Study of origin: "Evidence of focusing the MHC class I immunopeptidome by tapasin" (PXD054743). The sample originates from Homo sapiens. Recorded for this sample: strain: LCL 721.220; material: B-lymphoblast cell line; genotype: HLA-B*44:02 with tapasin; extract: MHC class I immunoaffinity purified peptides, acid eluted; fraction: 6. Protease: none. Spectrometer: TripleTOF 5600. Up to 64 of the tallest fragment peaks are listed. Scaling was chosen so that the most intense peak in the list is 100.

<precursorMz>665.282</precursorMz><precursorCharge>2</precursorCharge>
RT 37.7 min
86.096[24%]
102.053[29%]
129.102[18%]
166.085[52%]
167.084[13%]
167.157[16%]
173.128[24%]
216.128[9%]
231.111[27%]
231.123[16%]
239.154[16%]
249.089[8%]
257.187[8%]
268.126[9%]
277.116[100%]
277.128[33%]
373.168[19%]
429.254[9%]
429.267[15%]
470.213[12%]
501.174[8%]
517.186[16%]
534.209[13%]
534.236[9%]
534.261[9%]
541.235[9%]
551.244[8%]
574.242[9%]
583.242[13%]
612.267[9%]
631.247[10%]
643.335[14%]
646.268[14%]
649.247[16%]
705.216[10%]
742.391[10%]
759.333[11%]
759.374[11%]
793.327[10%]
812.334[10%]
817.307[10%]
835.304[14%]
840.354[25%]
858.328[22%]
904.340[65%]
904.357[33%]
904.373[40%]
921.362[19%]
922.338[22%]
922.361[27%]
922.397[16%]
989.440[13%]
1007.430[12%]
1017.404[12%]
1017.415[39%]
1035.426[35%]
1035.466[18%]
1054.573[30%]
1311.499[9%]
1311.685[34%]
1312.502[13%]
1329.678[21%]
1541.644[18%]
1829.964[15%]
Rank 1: M(+15.99)EKEDGESLEF
How sure: confident, 99%
Elemental formula: C55H84N12O24S
Calculated mass: 1328.5442 Da
Intensity explained: 42%
Cleavages seen: 6 of 10
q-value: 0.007
Protein match: TRAF-interacting protein with FHA domain-containing protein A (TIFA, Q96CG3)
Location: 126-136
Order not fixed by the main ion series: M1-E4, G6-E7
Annotation: L/I immonium 86.096, E immonium 102.053, y1 166.085, a2 249.089, y2-H2O 277.116, int KED 373.168, b4-NH3 517.186, b4 534.209, y10-NH3++ 583.242, b5-H2O 631.247, b5 649.247, b7-H2O 817.307, b7 835.304, b8-H2O 904.340, b8 922.338, a9 1007.430, b9-H2O 1017.415, b9 1035.426, y9-H2O 1035.466